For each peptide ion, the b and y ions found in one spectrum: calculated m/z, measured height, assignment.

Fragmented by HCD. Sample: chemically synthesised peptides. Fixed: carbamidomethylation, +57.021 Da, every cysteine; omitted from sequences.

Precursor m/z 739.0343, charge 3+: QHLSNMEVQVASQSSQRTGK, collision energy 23
266.12 / 25 <b2>
379.21 / 15 <b3>
489.75 / 8 <y9++>
525.27 / 3 <y10++>
574.80 / 3 <y11++>
619.30 / 4 <b11++>
676.37 / 4 <y6>
752.89 / 10 <y14++>
763.41 / 7 <y7>
770.36 / 3 <b14++>
818.41 / 16 <y15++>
875.43 / 4 <y16++>
918.95 / 71 <y17++>
975.49 / 100 <y18++>
978.50 / 4 <y9>
1049.53 / 4 <y10>

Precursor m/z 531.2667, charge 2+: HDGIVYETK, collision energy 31
147.11 / 37 <y1>
248.16 / 100 <y2>
253.09 / 91 <b2>
310.11 / 13 <b3>
343.17 / 1 <b6++>
377.20 / 18 <y3>
423.20 / 42 <b4>
458.21 / 3 <b8++>
522.27 / 100 <b5>
540.27 / 33 <y4>
639.33 / 23 <y5>
685.33 / 37 <b6>
752.42 / 4 <y6>
809.44 / 70 <y7>
814.37 / 67 <b7>
915.42 / 13 <b8>
924.47 / 80 <y8>

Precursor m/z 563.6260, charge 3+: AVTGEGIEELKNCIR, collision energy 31
171.11 / 24 <b2>
175.12 / 6 <y1>
272.16 / 4 <b3>
288.20 / 1 <y2>
329.18 / 2 <b4>
345.69 / 1 <y5++>
402.23 / 3 <y6++>
448.23 / 2 <y3>
458.22 / 3 <b5>
531.27 / 7 <y8++>
562.28 / 10 <y4>
587.82 / 4 <y9++>
616.33 / 23 <y10++>
680.85 / 13 <y11++>
690.37 / 9 <y5>
709.36 / 35 <y12++>
759.88 / 100 <y13++>
803.46 / 5 <y6>
809.42 / 2 <y14++>
932.50 / 5 <y7>
1061.54 / 9 <y8>
1231.65 / 2 <y10>

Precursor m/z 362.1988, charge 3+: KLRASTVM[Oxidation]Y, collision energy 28
182.08 / 36 <y1>
329.12 / 3 <y2>
329.21 / 14 <b6++>
378.74 / 100 <b7++>
452.26 / 7 <b8++>
469.32 / 1 <b4>
556.36 / 2 <b5>
657.40 / 11 <b6>
756.47 / 16 <b7>